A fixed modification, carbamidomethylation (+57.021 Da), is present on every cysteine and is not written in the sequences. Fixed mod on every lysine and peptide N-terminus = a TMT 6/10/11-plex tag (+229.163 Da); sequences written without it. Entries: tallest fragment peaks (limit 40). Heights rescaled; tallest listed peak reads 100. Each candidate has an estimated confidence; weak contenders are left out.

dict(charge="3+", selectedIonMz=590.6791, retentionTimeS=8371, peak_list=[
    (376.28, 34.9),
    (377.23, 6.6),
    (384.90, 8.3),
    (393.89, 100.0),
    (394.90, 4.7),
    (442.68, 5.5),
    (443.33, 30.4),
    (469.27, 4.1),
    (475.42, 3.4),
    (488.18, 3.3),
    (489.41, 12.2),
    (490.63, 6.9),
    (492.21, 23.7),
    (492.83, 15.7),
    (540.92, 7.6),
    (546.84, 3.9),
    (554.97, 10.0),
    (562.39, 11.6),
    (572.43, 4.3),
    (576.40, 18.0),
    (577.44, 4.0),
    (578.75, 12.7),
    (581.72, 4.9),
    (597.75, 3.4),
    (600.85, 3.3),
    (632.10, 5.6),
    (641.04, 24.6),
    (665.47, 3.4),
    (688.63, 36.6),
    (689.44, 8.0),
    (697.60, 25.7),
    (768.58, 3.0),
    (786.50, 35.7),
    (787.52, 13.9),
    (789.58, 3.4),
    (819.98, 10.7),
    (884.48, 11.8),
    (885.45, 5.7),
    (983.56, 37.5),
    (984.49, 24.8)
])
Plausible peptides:
- CEGIVPVPLAEK	almost certain, 99%
Monoisotopic mass: 1769.0163 Da | Precursor mass error: -0.5 ppm | Matched intensity: 48% | Protein match: Small ribosomal subunit protein bS6m (MRPS6, P82932) | Position in protein: 105-116 | Organism: Homo sapiens | Precursor neutral mass: 1769.015 Da | Specificity: one end was not made by the enzyme
Peak assignments:
| m/z | ion |
|---|---|
| 376.28 | y1 |
| 377.23 | y1 M+1 |
| 393.89 | y5++ |
| 443.33 | y6++ or b6++ |
| 492.21 | y7++ |
| 492.83 | b7++ |
| 576.40 | y3 |
| 577.44 | y3 M+1 |
| 768.58 | y5-H2O |
| 786.50 | y5 |
| 787.52 | y5 M+1 |

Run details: Species sampled: Homo sapiens. Recorded for this sample: fraction: 17. Digest: trypsin. Fragmentation was carried out by CID, with Orbitrap Fusion Lumos as the instrument. Fragment masses are of low resolution, good to about 0.5 m/z.